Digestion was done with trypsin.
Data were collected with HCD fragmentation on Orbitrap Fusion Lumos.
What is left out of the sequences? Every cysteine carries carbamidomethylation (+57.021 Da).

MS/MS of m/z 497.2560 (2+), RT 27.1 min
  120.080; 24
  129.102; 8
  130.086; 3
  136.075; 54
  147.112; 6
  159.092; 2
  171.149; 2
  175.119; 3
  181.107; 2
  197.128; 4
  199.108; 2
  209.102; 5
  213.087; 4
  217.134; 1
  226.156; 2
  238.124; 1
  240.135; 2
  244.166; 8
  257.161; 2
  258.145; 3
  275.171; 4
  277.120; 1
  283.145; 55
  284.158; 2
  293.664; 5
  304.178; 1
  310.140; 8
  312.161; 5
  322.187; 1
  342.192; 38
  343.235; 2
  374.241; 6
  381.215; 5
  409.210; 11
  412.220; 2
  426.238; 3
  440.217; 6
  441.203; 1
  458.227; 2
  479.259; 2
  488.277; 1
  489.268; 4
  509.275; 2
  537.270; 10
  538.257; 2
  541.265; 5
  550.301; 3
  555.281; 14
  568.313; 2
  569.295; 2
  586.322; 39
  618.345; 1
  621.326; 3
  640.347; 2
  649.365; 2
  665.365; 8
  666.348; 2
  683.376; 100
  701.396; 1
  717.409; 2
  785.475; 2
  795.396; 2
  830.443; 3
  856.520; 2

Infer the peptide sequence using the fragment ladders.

The precursor at m/z 497.2560, charge 2+, has a neutral mass of 992.497 Da.

Reading the y ions from the C-terminus, with water plus a proton (19.018) as the start:
y1 147.112: +128.094 = K
y2 275.171: +128.059 = Q
y3 374.241: +99.070 = V
y4 489.268: +115.027 = D
y5 586.322: +97.054 = P
y6 683.376: +97.054 = P
y7 830.443: +147.067 = F
Subtract the last y ion from the whole peptide (MH+): 163.06 = Y

The match is YFPPDVQK (calculated mass 992.497 Da).

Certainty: near certain, 99%
Assignments: 120.080 [F immonium] | 129.102 [y1-18] | 130.086 [y1-17] | 136.075 [Y immonium] | 147.112 [y1] | 213.087 [internal-PD] | 257.161 [y2-18] | 258.145 [y2-17] | 275.171 [y2] | 283.145 [a2] | 293.664 [y5^2+] | 310.140 [internal-PPD] | 342.192 [y6^2+] | 374.241 [y3] | 409.210 [internal-PPDV] | 440.217 [internal-PDVQ] | 489.268 [y4] | 537.270 [internal-PPDVQ] | 568.313 [y5-18] | 569.295 [y5-17] | 586.322 [y5] | 665.365 [y6-18] | 666.348 [y6-17] | 683.376 [y6] | 830.443 [y7]